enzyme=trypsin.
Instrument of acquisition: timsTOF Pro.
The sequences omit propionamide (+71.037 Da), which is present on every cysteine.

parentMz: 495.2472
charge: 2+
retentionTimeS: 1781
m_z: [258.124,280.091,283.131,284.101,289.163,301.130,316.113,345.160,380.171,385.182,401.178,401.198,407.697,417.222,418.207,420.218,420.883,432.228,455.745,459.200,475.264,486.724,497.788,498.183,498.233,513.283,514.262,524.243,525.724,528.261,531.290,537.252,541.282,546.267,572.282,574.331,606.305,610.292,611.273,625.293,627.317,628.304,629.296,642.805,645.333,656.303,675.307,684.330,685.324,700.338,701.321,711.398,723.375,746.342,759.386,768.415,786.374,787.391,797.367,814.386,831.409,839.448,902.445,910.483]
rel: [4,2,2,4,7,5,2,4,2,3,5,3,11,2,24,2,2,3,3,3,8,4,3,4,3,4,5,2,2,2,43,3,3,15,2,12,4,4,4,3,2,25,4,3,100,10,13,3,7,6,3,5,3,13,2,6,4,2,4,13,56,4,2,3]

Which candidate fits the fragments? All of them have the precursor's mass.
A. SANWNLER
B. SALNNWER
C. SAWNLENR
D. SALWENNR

Option: C; peptide: SAWNLENR.

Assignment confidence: confident, 99%
What each peak is: 258.12 = internal AW; 289.16 = y2; 301.13 = internal WN; 345.16 = b3; 401.18 = y3-NH3; 407.70 = y6-NH3++; 418.21 = y3; 459.20 = b4; 486.72 = precursor-NH3++; 513.28 = y4-H2O; 514.26 = y4-NH3; 531.29 = y4; 572.28 = b5; 627.32 = y5-H2O; 628.30 = y5-NH3; 645.33 = y5; 701.32 = b6; 797.37 = b7-H2O; 814.39 = y6-NH3; 831.41 = y6; 902.45 = y7